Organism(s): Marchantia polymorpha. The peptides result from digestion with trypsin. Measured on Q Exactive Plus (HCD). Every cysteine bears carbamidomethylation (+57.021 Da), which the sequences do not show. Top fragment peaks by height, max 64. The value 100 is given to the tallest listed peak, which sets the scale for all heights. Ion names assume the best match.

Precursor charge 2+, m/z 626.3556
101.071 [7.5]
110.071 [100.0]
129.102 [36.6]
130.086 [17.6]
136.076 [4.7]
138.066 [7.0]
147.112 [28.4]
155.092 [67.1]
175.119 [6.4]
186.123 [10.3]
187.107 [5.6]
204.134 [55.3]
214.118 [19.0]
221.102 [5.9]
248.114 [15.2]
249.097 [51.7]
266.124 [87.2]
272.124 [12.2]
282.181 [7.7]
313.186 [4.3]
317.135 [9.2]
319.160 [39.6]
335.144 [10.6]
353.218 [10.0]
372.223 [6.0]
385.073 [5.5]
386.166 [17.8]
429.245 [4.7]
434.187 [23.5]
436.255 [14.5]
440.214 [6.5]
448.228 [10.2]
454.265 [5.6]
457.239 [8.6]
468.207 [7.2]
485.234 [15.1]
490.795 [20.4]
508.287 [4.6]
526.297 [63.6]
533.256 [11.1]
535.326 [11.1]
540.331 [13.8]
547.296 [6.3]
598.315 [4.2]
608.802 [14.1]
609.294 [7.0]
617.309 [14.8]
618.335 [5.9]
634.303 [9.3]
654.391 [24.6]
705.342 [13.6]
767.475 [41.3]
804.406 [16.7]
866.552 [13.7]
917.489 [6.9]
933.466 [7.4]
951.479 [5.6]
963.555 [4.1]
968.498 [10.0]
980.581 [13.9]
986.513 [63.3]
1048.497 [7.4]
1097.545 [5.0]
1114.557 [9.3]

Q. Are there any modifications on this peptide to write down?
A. No, nothing to report.

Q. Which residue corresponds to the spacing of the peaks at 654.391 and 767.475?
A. gap=113.084; residue=leucine or isoleucine (L/I); residue mass=113.084

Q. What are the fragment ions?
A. 147.11 = y1 +K, 372.22 = y4 +PGA, 429.25 = y5 +G, 526.30 = y6 +P, 654.39 = y7 +K, 767.48 = y8 +L, 980.58 = y10 +NV, 490.80 = y10++, 540.33 = y11++ +V, 272.12 = b3 +GDV, 386.17 = b4 +N, 485.23 = b5 +V, 598.32 = b6 +L, 129.10 = y1-H2O, 130.09 = y1-NH3, 963.56 = y10-NH3, 468.21 = b5-NH3, 457.24 = a5, 313.19 = internal VNV

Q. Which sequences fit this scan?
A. GDVNVLKPGPGAK (confidence 95%)

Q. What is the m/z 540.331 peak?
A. It is y11++ at m/z 540.331: the last 11 residues (VNVLKPGPGAK), charge 2+.